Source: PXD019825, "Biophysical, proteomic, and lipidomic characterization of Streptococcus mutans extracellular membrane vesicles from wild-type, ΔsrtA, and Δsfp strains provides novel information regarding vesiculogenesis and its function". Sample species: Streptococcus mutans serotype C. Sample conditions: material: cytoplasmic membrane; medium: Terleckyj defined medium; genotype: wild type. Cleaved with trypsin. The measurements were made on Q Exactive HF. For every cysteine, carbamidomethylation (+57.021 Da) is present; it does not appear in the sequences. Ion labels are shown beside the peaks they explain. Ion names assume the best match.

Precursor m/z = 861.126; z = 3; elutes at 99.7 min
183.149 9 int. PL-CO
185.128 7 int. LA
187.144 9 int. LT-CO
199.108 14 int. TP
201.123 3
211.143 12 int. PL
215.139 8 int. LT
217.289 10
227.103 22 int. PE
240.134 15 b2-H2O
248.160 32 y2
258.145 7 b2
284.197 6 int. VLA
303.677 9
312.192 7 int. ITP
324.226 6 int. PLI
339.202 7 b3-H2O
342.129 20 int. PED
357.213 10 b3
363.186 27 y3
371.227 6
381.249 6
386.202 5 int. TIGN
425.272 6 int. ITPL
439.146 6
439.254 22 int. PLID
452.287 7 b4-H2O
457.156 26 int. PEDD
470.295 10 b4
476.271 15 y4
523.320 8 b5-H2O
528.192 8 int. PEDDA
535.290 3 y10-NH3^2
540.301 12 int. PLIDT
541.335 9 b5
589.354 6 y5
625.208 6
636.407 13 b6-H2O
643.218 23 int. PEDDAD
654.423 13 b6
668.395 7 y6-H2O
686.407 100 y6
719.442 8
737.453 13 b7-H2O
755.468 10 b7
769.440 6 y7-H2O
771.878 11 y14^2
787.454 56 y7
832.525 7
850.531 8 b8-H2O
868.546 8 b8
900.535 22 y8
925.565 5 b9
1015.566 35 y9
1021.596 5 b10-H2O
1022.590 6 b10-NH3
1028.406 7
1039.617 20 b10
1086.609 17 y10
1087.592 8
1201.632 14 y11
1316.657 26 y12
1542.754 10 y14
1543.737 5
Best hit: EKVLALTIGNPEDDADITPLIDTK
Certainty: 99%
Mods: none | Elemental formula: C113H189N27O41 | Intensity explained: 91% | Source protein: NADP-dependent glyceraldehyde-3-phosphate dehydrogenase (gapN, Q59931) | Protein's organism: Streptococcus mutans | Residues whose order the peaks leave open: E1-K2, P11-E12, T23-K24